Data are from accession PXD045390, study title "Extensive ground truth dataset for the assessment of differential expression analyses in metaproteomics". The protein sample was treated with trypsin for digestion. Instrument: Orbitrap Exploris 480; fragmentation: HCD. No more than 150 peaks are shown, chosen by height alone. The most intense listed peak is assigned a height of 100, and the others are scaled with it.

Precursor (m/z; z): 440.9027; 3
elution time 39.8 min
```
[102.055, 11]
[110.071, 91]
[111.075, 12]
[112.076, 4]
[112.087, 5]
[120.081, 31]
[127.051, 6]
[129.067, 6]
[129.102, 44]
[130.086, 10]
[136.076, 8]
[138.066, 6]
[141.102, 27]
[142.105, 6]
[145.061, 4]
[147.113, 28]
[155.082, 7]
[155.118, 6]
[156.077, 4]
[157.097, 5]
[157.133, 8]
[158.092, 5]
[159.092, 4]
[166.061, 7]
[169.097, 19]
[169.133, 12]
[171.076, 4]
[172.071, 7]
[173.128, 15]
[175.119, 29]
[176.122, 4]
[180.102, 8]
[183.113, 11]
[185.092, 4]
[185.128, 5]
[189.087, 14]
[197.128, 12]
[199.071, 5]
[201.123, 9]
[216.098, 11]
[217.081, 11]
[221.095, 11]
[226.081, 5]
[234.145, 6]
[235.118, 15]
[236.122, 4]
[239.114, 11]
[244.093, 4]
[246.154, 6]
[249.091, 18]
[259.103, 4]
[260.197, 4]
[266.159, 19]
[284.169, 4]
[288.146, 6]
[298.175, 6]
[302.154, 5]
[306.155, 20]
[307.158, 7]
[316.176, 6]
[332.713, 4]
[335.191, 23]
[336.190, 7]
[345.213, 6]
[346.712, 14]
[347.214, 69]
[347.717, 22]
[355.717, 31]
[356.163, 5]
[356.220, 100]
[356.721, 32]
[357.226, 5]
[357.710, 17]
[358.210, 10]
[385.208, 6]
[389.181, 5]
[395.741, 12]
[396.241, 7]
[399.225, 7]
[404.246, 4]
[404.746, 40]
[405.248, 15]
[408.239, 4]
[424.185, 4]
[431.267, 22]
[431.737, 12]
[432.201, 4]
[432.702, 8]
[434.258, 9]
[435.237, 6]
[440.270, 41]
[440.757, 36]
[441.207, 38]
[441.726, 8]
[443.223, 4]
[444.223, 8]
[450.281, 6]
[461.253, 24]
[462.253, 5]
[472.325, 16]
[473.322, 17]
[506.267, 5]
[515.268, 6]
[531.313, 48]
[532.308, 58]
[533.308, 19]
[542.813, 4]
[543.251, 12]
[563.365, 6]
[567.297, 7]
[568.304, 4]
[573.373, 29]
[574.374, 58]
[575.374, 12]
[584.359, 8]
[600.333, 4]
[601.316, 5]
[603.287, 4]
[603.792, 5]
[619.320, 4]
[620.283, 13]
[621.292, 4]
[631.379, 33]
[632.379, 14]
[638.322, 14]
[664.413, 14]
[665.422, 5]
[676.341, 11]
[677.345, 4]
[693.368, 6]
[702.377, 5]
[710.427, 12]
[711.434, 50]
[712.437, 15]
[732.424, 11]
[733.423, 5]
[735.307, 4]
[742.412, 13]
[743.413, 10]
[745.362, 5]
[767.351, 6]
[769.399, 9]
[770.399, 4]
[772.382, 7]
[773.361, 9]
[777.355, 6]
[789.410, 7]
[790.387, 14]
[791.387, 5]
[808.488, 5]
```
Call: KANFASGNPVTSK (99%)
PTMs: none
Calculated monoisotopic mass: 1319.6834 Da
Error: +2.2 ppm
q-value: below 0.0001
Precursor neutral mass: 1319.686 Da
Stretches of unproven order: K1-F4
Annotated peaks: 147.113 y1 +K, 234.145 y2 +S, 335.191 y3 +T, 434.258 y4 +V, 531.313 y5 +P, 266.159 y5++, 702.377 y7 +GN, 789.410 y8 +S, 461.253 b4, 619.320 b6 +AS, 676.341 b7 +G, 790.387 b8 +N, 444.223 b9++ +P, 129.102 y1-H2O, 130.086 y1-NH3, 159.092 y3-H2O++, 183.113 b2-NH3, 601.316 b6-H2O, 772.382 b8-H2O, 773.361 b8-NH3, 120.081 F immonium, 462.253 b4 13C, 677.345 b7 13C, 791.387 b8 13C